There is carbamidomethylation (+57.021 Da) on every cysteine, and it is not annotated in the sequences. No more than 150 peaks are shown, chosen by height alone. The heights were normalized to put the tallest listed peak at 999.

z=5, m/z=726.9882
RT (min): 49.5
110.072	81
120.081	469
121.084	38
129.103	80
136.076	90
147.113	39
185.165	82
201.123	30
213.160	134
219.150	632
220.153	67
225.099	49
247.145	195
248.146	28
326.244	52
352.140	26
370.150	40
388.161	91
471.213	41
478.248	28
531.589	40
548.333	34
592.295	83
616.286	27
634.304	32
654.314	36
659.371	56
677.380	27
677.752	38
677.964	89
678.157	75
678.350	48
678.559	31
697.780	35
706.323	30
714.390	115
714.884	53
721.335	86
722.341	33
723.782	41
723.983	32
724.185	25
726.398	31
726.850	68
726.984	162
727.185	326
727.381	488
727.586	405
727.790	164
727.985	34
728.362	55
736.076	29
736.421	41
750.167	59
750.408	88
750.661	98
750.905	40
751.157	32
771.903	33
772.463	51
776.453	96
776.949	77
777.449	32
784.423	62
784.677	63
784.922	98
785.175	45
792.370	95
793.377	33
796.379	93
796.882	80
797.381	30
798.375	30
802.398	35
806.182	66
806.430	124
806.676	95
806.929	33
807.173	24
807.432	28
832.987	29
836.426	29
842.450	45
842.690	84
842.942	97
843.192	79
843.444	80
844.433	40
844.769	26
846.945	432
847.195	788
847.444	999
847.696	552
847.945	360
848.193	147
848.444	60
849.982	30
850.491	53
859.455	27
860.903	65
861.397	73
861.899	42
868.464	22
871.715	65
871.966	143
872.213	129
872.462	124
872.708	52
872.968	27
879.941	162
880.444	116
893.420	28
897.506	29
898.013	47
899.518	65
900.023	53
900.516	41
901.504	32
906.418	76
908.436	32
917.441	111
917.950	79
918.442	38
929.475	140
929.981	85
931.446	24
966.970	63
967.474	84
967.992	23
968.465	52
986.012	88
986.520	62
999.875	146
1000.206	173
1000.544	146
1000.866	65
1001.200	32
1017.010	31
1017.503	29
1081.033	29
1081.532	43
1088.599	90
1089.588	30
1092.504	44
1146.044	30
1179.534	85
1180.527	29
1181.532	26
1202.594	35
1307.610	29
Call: FVYSHPKLKKLEEVVIEHFKSWNAENTTEK
Estimated confidence: high
PTMs: none
Calculated monoisotopic mass: 3629.8882 Da
Precursor mass error: +4.5 ppm
Bond coverage: 18 of 29
Protein's organism: Homo sapiens
Observed mass: 3629.905 Da
Fragment ions: a2 at 219.150; prec^5 iso2 at 727.381; F immonium at 120.081; prec^5 iso3 at 727.586; prec^5 iso1 at 727.185; b2 at 247.145; y25^3 iso1 at 1000.206; prec^5 at 726.984; y25^3 iso2 at 1000.544; y25^3 at 999.875; y15^2 at 917.441; y7 at 792.370; y13^2 at 796.379; internal-YSH at 388.161; Y immonium at 136.076; y6 at 721.335; y10 at 1179.534; y16^2 iso1 at 967.474; y5 at 592.295; H immonium at 110.072; y1-H2O at 129.103; y13^2 iso1 at 796.882; y15^2 iso1 at 917.950; y8 at 906.418; y14^2 iso1 at 861.397; a2 iso1 at 220.153; b15^2 at 899.518; y14^2 at 860.903; y16^2 at 966.970; b15^2 iso1 at 900.023; b14^2 iso1 at 850.491; y9 at 1092.504; y18^2 iso1 at 1081.532; y14^2 iso2 at 861.899; internal-YSH-H2O at 370.150; y21^3 at 844.433; y1 at 147.113; F immonium iso1 at 121.084; y11^2 at 654.314; y6 iso1 at 722.341; y7 iso1 at 793.377; y15-H2O^2 at 908.436; b5 at 634.304; y13^2 iso2 at 797.381; b14^2 at 849.982; y18^2 at 1081.033; y10 iso1 at 1180.527; y11 at 1307.610; y4 at 478.248; b2 iso1 at 248.146; b7 at 859.455; b5-H2O at 616.286; y10 iso2 at 1181.532; y21^3 iso1 at 844.769

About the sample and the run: Sampled organism(s): Homo sapiens. The proteins had been digested by trypsin. Fragment ions were generated by HCD.